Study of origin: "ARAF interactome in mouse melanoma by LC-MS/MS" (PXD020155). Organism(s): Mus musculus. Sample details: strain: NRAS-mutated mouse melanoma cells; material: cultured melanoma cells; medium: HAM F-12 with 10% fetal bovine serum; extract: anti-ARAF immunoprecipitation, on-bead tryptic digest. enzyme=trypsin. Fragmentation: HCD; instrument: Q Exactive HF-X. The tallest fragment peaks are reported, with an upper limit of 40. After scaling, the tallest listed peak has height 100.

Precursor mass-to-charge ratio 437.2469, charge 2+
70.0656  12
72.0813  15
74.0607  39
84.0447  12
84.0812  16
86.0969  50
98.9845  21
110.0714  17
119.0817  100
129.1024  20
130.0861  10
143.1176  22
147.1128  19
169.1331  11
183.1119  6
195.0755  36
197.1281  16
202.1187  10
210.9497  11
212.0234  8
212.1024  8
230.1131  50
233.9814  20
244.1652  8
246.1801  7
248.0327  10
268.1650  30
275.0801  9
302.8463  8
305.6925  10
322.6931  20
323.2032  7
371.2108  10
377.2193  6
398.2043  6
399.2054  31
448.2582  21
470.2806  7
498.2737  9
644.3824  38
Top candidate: TQPVAMVK, 99%
Modifications: none | Molecular formula: C38H68N10O11S | Calculated mass: 872.4790 Da | Precursor error: +0.3 ppm | Matched intensity: 49% | Bond coverage: 5 of 7 | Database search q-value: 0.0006 | Protein's organism: Mus musculus | Neutral mass: 872.479 Da
Fragment assignments: 70.0656: imm(P), 72.0813: imm(V), 74.0607: a1, 84.0447: imm(Q-NH3), 84.0812: imm(K-NH3), 129.1024: y1-H2O, 130.0861: y1-NH3, 147.1128: y1, 202.1187: a2, 212.1024: b2-H2O, 230.1131: b2, 246.1801: y2, 268.1650: internal PVA, 322.6931: y6++, 377.2193: y3, 399.2054: internal PVAM, 448.2582: y4, 498.2737: internal PVAMV, 644.3824: y6